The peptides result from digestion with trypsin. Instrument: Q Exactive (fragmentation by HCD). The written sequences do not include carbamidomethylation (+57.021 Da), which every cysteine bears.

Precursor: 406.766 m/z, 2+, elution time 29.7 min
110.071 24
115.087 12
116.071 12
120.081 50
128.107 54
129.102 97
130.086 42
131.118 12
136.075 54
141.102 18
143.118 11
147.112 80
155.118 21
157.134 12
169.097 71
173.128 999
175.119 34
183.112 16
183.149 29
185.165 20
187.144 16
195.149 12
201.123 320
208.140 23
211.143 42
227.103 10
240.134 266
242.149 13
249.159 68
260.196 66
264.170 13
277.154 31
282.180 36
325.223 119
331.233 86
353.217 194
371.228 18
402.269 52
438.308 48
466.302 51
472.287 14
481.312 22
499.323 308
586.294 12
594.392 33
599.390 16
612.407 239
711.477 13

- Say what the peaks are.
  m/z 147.112: y1 +K
m/z 260.196: y2 +L
m/z 331.233: y3 +A
m/z 402.269: y4 +A
m/z 499.323: y5 +P
m/z 612.407: y6 +L
m/z 711.477: y7 +V
m/z 201.123: b2 +TV
m/z 129.102: y1-H2O
m/z 130.086: y1-NH3
m/z 183.112: b2-H2O
m/z 173.128: a2
m/z 141.102: int(PA-CO)
m/z 169.097: int(PA)
m/z 183.149: int(LP-CO)
m/z 211.143: int(LP)
m/z 240.134: int(PAA)
m/z 282.180: int(LPA)
m/z 353.217: int(LPAA)

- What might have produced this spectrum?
  TVLPAALK, confident

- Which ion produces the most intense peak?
  The peak at m/z 173.128 is the ion a2, which here means the first 2 residues (TV), charge 1+, minus CO.

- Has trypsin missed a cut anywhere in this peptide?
  No site was missed.